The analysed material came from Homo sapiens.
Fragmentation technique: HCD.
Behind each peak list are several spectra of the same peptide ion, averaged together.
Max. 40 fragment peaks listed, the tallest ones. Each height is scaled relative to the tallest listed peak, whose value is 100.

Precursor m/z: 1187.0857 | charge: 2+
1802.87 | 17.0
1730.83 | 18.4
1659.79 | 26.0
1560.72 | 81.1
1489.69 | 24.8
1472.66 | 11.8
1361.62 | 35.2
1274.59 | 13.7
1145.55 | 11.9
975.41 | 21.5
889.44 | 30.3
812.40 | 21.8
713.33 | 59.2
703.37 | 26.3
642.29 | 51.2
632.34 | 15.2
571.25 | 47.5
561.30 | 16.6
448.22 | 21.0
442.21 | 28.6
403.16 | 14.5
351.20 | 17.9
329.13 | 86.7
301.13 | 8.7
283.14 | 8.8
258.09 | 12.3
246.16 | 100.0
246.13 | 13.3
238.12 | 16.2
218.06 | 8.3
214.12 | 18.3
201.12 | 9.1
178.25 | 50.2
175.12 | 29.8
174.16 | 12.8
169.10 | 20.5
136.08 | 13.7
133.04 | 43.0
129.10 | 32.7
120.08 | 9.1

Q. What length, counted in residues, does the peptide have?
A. Number of residues: 23.

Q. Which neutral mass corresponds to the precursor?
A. By the relation M = (m/z − 1.00728) × 2, M is 2372.157 Da.

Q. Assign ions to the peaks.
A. 175.12 y1 +R, 246.16 y2 +A, 448.22 y4 +SD, 561.30 y5 +L, 632.34 y6 +A, 703.37 y7 +A, 889.44 y9 +GE, 1145.55 y11 +QQ, 1274.59 y12 +E, 1361.62 y13 +S, 1489.69 y14 +Q, 1560.72 y15 +A, 1659.79 y16 +V, 1730.83 y17 +A, 1472.66 y14-NH3, 201.12 internal LS

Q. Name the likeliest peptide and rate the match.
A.
#1 NSKLEAAVAQSEQQGEAALSDAR (confidence 99%)